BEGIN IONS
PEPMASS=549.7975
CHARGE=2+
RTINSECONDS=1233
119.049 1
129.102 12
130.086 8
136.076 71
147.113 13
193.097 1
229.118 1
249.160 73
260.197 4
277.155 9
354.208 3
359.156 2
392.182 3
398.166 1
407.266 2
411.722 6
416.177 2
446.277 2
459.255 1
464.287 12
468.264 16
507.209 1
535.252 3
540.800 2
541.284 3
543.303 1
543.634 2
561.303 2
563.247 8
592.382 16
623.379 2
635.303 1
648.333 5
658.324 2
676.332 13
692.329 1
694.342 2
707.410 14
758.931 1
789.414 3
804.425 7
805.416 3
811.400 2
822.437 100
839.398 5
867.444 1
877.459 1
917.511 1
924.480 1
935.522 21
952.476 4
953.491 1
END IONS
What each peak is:
y1-H2O: 129.10
y1-NH3: 130.09
immonium Y: 136.08
y1: 147.11
ID internal: 229.12
a2: 249.16
y2: 260.20
b2: 277.16
y6++: 354.21
DDK internal: 359.16
b3: 392.18
y3: 407.27
y7++: 411.72
DDKG internal: 416.18
y4-H2O: 446.28
y8-H2O++: 459.26
y4: 464.29
y8++: 468.26
b4: 507.21
p-NH3++: 541.28
y5: 592.38
b5: 635.30
b6: 692.33
y6: 707.41
y7-H2O: 804.43
y7-NH3: 805.42
a7: 811.40
y7: 822.44
b7: 839.40
y8-H2O: 917.51
a8: 924.48
y8: 935.52
b8: 952.48
Rank 1: YIDDKGFLK (confidence 0.99)
Molecular formula: C52H79N11O15 | Calculated mass: 1097.5757 Da | Precursor error: +4.3 ppm | Share of listed intensity explained: 89% | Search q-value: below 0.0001 | Organism: Methanococcus maripaludis | Stretches of unproven order: none

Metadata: The study covers Nitratidesulfovibrio vulgaris str. Hildenborough and Methanococcus maripaludis S2. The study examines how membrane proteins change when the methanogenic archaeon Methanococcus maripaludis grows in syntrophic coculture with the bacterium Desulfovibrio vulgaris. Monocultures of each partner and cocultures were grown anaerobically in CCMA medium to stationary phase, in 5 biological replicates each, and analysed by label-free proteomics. The peptides result from digestion with trypsin. Tandem mass spectra were obtained on Orbitrap Exploris 480 by means of HCD fragmentation.